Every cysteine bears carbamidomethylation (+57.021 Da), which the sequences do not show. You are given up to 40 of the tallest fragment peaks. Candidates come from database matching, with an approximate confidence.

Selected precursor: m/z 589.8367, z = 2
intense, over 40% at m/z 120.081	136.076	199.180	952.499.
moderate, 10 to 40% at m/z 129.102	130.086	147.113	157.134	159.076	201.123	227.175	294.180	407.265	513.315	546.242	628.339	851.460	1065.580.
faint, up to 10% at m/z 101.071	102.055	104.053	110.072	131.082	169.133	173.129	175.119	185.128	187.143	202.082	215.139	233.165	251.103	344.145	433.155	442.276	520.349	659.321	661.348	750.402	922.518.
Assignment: LLTTDDILFK (very high, 99%)
Monoisotopic mass: 1177.6594 Da; Error: -0.5 ppm; Matched intensity: 62%; Bonds covered: 7 of 9; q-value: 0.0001; Organism: Danio rerio; Order not shown by the fragments: none
Marked peaks:
199.180 a2
952.499 y8
120.081 imm. F
227.175 b2
147.113 y1
294.180 y2
407.265 y3
130.086 y1-NH3
129.102 y1-H2O
1065.580 y9
433.155 int(TTDD)
187.143 int(LT-CO)
215.139 int(LT)
520.349 y4
750.402 y6
344.145 int(DDI)
659.321 b6

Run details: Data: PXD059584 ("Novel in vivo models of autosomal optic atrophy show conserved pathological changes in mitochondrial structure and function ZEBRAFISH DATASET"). Species: Danio rerio. Peptides were produced with trypsin as the protease. Spectra from Q Exactive. Peaks come from MaxQuant's processed lists, in which most multiply charged fragments are given as 1+.